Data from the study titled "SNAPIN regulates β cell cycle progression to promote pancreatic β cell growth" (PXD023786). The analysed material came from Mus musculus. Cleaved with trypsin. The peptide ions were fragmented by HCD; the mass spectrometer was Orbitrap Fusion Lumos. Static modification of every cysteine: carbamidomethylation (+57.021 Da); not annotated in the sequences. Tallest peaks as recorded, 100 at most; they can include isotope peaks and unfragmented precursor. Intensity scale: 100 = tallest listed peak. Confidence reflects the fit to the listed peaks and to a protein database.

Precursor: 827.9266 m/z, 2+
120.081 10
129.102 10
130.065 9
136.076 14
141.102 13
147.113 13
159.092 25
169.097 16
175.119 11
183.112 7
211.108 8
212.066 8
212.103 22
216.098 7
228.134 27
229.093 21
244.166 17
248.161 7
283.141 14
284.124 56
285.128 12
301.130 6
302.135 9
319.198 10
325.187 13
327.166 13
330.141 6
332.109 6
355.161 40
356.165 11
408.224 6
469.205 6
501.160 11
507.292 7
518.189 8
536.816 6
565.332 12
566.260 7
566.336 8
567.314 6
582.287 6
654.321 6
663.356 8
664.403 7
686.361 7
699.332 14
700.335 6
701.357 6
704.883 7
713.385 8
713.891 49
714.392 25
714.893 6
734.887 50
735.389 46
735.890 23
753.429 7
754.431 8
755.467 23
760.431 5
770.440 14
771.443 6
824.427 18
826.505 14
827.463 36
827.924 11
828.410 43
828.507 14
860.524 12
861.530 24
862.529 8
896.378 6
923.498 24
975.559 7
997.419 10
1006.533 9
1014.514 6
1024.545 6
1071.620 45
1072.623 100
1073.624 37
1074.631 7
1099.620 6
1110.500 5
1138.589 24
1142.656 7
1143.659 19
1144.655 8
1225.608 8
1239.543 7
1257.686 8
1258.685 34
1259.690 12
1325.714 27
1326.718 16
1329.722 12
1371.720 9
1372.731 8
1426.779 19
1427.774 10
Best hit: NNTPECLAPADLLVK [0.90]
Cleavages seen: 5 of 14; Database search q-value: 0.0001; Protein: Abasic site processing protein HMCES (Hmces, Q8R1M0); Order taken from the database: P4-E5, C6-A8, P9-V14
Peak annotations: 147.113: y1, 755.467: y7, 1099.620: y10, 1325.714: y12, 663.356: y12++, 713.891: y13++, 229.093: b2, 330.141: b3, 129.102: y1-H2O, 704.883: y13-H2O++, 212.066: b2-NH3, 827.924: parent++, 714.392: y13++ iso1, 714.893: y13++ iso2, 1326.718: y12 iso1
Another precursor seems to contribute: LNPADAPNPVVFVATK [z=2] - 228.134: b2, 248.161: y2, 319.198: y3, 325.187: b3, 565.332: y5, 582.287: b6, 664.403: y6, 860.524: y8, 1071.620: y10, 1142.656: y11, 1257.686: y12